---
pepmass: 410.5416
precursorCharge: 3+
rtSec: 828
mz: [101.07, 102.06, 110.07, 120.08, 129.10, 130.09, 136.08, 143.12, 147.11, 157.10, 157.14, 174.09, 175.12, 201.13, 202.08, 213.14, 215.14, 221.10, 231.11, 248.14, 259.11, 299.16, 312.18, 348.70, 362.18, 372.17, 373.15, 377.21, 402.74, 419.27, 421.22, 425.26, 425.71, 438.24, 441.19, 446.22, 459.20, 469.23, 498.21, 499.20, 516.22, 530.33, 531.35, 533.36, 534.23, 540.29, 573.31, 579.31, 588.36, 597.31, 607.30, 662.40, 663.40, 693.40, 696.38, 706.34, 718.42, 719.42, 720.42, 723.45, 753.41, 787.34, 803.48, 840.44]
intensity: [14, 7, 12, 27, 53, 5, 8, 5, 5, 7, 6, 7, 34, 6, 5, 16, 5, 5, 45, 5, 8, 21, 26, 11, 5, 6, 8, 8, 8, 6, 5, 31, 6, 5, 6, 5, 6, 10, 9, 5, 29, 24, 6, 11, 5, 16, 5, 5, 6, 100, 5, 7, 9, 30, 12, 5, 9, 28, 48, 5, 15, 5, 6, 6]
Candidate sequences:
1. QFNSGGVDIHR (likely, 70%)
2. QFNSGVGDIHR (unlikely, 25%)
Identified fragments, taking the likeliest candidate: [(101.07, "a1"), (110.07, "immonium H"), (120.08, "immonium F"), (175.12, "y1"), (202.08, "SGG internal"), (213.14, "y3^2"), (248.14, "a2"), (259.11, "b2-17"), (312.18, "y2"), (348.70, "y6^2"), (362.18, "a3"), (372.17, "b3-18"), (373.15, "b3-17"), (377.21, "y7^2"), (425.26, "y3"), (459.20, "b4-18"), (469.23, "y9-17^2"), (516.22, "b5-18"), (534.23, "b5"), (540.29, "y4"), (696.38, "y6"), (753.41, "y7"), (787.34, "b8-18"), (840.44, "y8")]

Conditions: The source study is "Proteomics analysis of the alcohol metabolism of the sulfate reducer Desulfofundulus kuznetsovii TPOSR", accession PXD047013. The sample material stems from Desulfofundulus sp. TPOSR. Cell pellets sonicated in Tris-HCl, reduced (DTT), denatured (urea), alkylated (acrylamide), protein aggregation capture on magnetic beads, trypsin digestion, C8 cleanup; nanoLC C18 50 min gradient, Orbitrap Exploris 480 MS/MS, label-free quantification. Sample details: strain: TPOSR (DSM 110707); genome: GCF_011393055.1; material: cells; time: mid-exponential phase. The proteins were cleaved with trypsin. Instrument and fragmentation method: Orbitrap Exploris 480, HCD.